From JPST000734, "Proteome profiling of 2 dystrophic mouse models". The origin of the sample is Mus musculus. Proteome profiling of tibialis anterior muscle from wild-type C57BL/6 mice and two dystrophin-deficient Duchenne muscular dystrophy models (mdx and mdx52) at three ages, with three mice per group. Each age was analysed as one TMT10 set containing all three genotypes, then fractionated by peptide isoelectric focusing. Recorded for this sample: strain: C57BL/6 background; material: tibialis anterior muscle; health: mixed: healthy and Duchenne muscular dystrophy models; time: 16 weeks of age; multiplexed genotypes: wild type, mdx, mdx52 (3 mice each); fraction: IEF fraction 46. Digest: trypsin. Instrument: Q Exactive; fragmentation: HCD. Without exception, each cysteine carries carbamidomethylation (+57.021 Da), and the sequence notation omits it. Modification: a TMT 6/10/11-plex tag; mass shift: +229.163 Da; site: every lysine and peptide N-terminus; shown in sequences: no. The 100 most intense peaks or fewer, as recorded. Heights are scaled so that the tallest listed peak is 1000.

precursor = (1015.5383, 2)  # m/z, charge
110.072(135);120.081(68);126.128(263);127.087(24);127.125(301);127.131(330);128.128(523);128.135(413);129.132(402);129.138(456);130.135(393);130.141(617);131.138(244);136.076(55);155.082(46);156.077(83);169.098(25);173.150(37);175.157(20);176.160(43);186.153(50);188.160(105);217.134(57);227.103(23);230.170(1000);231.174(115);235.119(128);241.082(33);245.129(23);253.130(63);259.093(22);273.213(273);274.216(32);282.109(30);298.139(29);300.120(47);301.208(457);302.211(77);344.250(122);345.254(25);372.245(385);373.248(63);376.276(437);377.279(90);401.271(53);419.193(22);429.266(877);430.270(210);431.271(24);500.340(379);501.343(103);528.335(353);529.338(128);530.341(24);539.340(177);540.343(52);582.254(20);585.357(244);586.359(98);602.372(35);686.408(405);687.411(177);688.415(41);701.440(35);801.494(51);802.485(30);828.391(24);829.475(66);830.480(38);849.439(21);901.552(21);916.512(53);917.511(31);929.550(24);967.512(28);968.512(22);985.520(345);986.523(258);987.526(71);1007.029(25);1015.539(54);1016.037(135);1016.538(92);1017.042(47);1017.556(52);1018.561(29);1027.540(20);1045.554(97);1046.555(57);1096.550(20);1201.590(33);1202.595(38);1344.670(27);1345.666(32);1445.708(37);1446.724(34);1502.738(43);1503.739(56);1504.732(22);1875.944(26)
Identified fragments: 376.276 y1 +K, 539.340 y2 +Y, 686.408 y3 +F, 985.520 y6 +PSD, 1201.590 y8 +SE, 1445.708 y10 +PF, 1502.738 y11 +G, 301.208 b1 +A, 372.245 b2 +A, 429.266 b3 +G, 528.335 b4 +V, 585.357 b5 +G, 829.475 b7 +PF, 916.512 b8 +S, 1045.554 b9 +E, 1344.670 b12 +PSD, 967.512 y6-H2O, 1096.550 y7-H2O, 1027.540 b9-H2O, 273.213 a1, 344.250 a2, 401.271 a3, 500.340 a4, 1017.556 a9, 1007.029 prec-NH3^2, 1015.539 prec^2, 127.087 int. GP-CO, 155.082 int. GP, 217.134 int. PF-CO, 227.103 int. EP, 245.129 int. PF, 282.109 int. PSD-H2O, 300.120 int. PSD, 120.081 Imm-F, 136.076 Imm-Y, 230.170 intact tag, 126.128 reporter ion, 127.125 reporter ion, 127.131 reporter ion, 128.128 reporter ion, 128.135 reporter ion, 129.132 reporter ion, 129.138 reporter ion, 130.135 reporter ion, 130.141 reporter ion, 131.138 reporter ion, 231.174 intact tag M+1, 274.216 a1 M+1, 302.211 b1 M+1, 345.254 a2 M+1, 373.248 b2 M+1, 377.279 y1 M+1, 430.270 b3 M+1, 431.271 b3 M+2, 501.343 a4 M+1, 529.338 b4 M+1, 530.341 b4 M+2, 540.343 y2 M+1, 586.359 b5 M+1, 687.411 y3 M+1, 688.415 y3 M+2, 830.480 b7 M+1, 917.511 b8 M+1, 968.512 y6-H2O M+1, 986.523 y6 M+1, 987.526 y6 M+2, 1018.561 a9 M+1, 1046.555 b9 M+1, 1202.595 y8 M+1, 1345.666 b12 M+1, 1503.739 y11 M+1, 1504.732 y11 M+2
Peptide matches:
  AAGVGPFSEPSDFYK | 99%
Explained intensity: 90%
Bonds covered: 11 of 14
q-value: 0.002
Species: Mus musculus
Observed mass: 2029.062 Da
Order not fixed by the main ion series: P6-F7, P10-D12